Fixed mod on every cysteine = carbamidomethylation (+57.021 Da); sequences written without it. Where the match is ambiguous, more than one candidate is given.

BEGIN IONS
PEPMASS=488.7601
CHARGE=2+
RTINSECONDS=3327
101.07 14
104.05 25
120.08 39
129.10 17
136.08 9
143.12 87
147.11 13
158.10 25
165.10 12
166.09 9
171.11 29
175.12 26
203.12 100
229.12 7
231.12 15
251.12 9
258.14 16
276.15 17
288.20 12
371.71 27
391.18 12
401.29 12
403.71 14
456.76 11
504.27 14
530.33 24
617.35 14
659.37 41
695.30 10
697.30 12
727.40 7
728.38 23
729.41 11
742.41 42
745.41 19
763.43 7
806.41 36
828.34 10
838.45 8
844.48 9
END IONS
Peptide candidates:
#1 GIM(ox)EEILR, high, 98%
Formula: C41H73N11O14S; Calculated monoisotopic mass: 975.5059 Da; Mass error: -0.3 ppm; Cleavages seen: 6 of 7; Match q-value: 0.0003; Measured neutral mass: 975.506 Da
Ions assigned: 175.12 -> y1, 288.20 -> y2, 401.29 -> y3, 530.33 -> y4, 659.37 -> y5, 806.41 -> y6, 403.71 -> y6++, 171.11 -> b2, 742.41 -> y6-CH4SO, 371.71 -> y6-CH4SO++, 143.12 -> a2, 456.76 -> parent-CH4SO++, 104.05 -> immonium M

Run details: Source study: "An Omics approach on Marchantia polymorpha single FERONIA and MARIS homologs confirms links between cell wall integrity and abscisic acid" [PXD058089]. Sample species: Marchantia polymorpha. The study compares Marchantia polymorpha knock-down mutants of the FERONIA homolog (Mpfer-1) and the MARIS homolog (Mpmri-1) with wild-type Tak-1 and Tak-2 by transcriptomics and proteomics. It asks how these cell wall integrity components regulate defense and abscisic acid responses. The proteins underwent trypsin digestion. Fragmentation by HCD; spectra measured on Q Exactive Plus.